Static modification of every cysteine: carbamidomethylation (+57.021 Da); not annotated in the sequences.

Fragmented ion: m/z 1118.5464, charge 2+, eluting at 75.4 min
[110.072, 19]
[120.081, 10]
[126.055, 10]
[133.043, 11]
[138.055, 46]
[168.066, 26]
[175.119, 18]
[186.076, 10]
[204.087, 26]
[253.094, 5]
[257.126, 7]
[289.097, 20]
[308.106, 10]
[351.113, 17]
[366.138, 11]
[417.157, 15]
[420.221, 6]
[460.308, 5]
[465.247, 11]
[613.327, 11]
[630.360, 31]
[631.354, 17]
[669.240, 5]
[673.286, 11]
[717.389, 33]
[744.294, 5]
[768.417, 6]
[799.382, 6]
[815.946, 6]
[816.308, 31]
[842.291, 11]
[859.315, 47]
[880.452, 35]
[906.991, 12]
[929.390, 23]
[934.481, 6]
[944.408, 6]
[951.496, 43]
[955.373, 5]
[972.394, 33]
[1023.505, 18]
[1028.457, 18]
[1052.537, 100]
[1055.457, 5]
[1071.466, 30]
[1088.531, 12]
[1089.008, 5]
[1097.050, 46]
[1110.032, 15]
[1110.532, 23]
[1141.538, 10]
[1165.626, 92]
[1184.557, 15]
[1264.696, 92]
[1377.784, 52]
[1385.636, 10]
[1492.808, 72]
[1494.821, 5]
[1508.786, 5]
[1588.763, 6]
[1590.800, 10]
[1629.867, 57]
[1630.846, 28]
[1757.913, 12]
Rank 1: [Carbamyl]-FCQQHDIVITAYSPLGTSR
Reliability: confident
Could also be: none found
PTMs: carbamylation on the N-terminus | Mass error: +1.8 ppm | Taxon: Homo sapiens
Explained peaks: 175.119 y1, 420.221 y4, 630.360 y6, 717.389 y7, 880.452 y8, 951.496 y9, 1052.537 y10, 1165.626 y11, 1264.696 y12, 1377.784 y13, 1492.808 y14, 1629.867 y15, 1757.913 y16, 1023.505 y18++, 351.113 b2, 744.294 b5, 859.315 b6, 972.394 b7, 1071.466 b8, 1184.557 b9, 613.327 y6-NH3, 934.481 y9-NH3, 842.291 b6-NH3, 955.373 b7-NH3, 944.408 a7, 1110.032 p-NH3++, 253.094 int HD, 257.126 int QQ, 289.097 int CQ, 417.157 int CQQ, 465.247 int HDIV, 110.072 imm H, 120.081 imm F, 133.043 imm C(cam), 1110.532 p-NH3++ isotope

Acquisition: The sample was sourced from Homo sapiens. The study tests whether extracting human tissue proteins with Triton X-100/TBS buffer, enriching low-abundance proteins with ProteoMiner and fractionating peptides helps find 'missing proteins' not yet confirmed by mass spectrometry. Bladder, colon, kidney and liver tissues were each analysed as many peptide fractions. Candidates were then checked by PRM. Sample details: material: liver tissue; method: LC-MS/MS, Q Exactive HF. Digestion protease: trypsin. Which fragmentation method? HCD.